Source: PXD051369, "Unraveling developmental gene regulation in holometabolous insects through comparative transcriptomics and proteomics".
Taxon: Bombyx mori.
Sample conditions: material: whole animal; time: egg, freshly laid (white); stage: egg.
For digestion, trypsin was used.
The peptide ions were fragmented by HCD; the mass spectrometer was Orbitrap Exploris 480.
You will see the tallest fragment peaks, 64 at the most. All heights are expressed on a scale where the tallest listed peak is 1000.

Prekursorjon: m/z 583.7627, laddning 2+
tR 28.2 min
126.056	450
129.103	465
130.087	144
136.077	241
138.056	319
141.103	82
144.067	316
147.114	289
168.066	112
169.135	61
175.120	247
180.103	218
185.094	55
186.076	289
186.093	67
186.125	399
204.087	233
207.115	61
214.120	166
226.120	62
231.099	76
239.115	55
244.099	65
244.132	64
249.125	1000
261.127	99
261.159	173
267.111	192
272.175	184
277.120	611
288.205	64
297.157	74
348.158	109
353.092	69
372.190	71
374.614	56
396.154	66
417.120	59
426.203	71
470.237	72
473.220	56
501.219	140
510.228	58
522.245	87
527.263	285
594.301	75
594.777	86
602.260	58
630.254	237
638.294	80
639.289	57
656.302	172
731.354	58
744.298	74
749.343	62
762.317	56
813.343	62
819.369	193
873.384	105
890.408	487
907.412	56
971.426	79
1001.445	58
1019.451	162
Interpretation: FEAYEHENK
How sure: 99%
Precursor mass error: +5.9 ppm | Share of listed intensity explained: 50% | Cleavages seen: 7 of 8 | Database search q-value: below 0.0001 | Protein match: Vacuolar protein sorting-associated protein 29 (733048, A0A8R2HT71) | Position in protein: 119-127 | Protein's organism: Bombyx mori | Order taken from the database: H6-E7
Marked peaks: 129.10 is y1-H2O, 130.09 is y1-NH3, 136.08 is imm. Y, 147.11 is y1, 239.12 is EH-CO internal, 244.13 is y2-NH3, 249.13 is a2, 261.16 is y2, 267.11 is EH internal, 277.12 is b2, 348.16 is b3, 372.19 is y3-H2O, 396.15 is EHE internal, 501.22 is y8-H2O^2+, 510.23 is y8^2+, 527.26 is y4, 638.29 is y5-H2O, 656.30 is y5, 819.37 is y6, 873.38 is y7-NH3, 890.41 is y7, 1001.45 is y8-H2O, 1019.45 is y8